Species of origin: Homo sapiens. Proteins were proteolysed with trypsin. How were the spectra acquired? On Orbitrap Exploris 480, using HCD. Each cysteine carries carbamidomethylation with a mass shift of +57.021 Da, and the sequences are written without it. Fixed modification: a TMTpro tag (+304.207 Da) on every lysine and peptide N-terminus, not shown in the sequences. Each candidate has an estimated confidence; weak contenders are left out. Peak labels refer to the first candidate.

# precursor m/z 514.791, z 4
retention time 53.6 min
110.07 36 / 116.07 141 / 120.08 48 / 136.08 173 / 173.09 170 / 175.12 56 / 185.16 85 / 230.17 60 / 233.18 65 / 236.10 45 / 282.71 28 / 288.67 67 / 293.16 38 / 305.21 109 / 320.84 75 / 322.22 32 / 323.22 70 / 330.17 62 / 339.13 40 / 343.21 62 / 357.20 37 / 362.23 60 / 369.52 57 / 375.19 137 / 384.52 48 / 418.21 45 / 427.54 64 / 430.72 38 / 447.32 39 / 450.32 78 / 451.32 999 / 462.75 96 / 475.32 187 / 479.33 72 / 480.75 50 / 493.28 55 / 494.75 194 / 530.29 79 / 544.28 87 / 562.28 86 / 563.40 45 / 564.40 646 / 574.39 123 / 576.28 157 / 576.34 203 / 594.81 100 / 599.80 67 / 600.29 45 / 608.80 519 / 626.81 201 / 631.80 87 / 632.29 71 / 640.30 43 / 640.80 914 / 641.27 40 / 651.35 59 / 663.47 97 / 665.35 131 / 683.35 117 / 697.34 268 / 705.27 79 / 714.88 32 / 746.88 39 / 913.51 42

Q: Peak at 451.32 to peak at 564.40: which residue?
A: Difference 113.08, in line with leucine or isoleucine (L/I) (residue mass 113.08).

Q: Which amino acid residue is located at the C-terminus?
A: K, lysine.

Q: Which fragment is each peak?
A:
| m/z | ion |
|---|---|
| 451.32 | y1 |
| 564.40 | y2 |
| 282.71 | y2^2+ |
| 663.47 | y3 |
| 576.34 | b2 |
| 288.67 | b2^2+ |
| 357.20 | b3^2+ |
| 430.72 | b4^2+ |
| 494.75 | b5^2+ |
| 330.17 | b5^3+ |
| 576.28 | b6^2+ |
| 384.52 | b6^3+ |
| 640.80 | b7^2+ |
| 427.54 | b7^3+ |
| 697.34 | b8^2+ |
| 746.88 | b9^2+ |
| 631.80 | b7-H2O^2+ |
| 632.29 | b7-NH3^2+ |
| 110.07 | imm H |
| 136.08 | imm Y |
| 305.21 | cleaved tag |

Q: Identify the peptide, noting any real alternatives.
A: RN(+0.98)HM(+15.99)QYEIVIK
Confidence: 99%

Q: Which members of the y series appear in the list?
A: y1, y2 and y3.

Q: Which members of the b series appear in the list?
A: b2, b3, b4, b5, b6, b7, b8 and b9.